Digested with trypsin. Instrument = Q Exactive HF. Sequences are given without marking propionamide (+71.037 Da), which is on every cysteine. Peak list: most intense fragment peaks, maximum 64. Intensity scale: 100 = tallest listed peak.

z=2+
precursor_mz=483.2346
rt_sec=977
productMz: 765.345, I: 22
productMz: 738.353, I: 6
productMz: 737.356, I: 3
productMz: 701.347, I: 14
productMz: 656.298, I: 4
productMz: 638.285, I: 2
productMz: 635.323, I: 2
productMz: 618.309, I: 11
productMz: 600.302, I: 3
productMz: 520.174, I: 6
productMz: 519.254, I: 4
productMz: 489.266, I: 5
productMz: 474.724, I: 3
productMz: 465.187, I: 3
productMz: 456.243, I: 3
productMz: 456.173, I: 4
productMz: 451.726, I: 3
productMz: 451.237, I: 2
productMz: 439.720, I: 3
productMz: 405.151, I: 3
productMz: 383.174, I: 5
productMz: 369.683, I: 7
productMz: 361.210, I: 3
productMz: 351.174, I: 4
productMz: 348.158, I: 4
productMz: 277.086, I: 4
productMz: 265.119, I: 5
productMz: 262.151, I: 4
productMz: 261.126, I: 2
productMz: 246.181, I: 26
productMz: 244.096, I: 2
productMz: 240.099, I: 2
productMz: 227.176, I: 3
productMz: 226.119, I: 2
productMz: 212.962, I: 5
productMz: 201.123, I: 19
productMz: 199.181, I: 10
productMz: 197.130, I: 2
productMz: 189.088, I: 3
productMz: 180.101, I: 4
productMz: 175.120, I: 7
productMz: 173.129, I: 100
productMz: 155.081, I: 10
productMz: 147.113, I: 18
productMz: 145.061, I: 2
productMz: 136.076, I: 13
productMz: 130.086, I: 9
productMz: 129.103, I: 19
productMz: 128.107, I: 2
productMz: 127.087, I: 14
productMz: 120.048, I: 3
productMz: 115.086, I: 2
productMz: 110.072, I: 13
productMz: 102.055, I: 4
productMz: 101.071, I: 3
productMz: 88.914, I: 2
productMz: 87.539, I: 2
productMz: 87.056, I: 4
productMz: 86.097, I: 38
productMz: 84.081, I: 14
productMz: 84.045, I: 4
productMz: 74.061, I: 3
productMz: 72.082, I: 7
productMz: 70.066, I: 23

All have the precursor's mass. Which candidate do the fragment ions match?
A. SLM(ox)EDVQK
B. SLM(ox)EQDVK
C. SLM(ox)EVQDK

It's B: SLM(ox)EQDVK.

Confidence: near certain
Peak annotations: imm V = 72.082; imm E-H2O = 84.045; imm K-NH3 = 84.081; imm L/I = 86.097; imm Q = 101.071; imm E = 102.055; y1-H2O+ = 129.103; y1-NH3+ = 130.086; y1+ = 147.113; a2+ = 173.129; b2+ = 201.123; y2+ = 246.181; LM(ox) internal = 261.126; M(ox)E internal = 277.086; b3+ = 348.158; y3+ = 361.210; y6++ = 383.174; y7++ = 439.720; p-CH4SO++ = 451.237; p-NH3++ = 474.724; y4+ = 489.266; M(ox)EQD internal = 520.174; y5-H2O+ = 600.302; y5+ = 618.309; y6-CH4SO+ = 701.347; y6+ = 765.345